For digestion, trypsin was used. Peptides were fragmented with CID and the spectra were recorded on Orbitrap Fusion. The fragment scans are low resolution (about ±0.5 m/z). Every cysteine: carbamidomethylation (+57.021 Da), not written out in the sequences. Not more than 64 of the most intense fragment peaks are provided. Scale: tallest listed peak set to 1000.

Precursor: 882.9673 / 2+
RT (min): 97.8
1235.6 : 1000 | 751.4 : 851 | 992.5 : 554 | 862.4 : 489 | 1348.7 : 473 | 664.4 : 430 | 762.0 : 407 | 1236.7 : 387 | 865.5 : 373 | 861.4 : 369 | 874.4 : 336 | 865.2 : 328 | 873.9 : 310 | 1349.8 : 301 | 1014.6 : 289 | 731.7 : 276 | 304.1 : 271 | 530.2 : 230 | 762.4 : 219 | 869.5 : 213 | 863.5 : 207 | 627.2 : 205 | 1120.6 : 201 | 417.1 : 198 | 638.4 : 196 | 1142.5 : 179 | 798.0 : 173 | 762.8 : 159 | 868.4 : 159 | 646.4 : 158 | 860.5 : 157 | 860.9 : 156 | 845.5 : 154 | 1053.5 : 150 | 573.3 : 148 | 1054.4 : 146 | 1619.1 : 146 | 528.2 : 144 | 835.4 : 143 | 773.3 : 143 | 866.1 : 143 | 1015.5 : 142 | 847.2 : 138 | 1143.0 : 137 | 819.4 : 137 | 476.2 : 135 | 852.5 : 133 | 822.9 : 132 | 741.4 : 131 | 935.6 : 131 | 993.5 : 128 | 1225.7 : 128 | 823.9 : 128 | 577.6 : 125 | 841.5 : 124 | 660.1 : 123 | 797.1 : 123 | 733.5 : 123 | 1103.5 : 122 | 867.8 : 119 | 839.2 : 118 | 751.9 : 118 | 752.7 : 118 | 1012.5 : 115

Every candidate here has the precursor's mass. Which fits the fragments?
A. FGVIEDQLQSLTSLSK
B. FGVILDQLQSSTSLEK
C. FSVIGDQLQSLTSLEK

B, namely FGVILDQLQSSTSLEK. Matches (b and y ions) = 6 for A, 15 for B and 5 for C.

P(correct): 0.99
Peak annotations: 1235.6 y11 | 751.4 y7 | 992.5 y9 | 862.4 y8-NH3 | 1348.7 y12 | 664.4 y6 | 1236.7 y11+i | 874.4 prec-H2O²⁺ | 1349.8 y12+i | 1014.6 b9 | 731.7 y13²⁺ | 304.1 b3 | 530.2 b5 | 869.5 b8-NH3 | 863.5 y8-NH3+i | 1120.6 y10 | 417.1 b4 | 868.4 b8-H2O | 646.4 y6-H2O | 773.3 b7 | 1015.5 b9+i | 476.2 y4 | 993.5 y9+i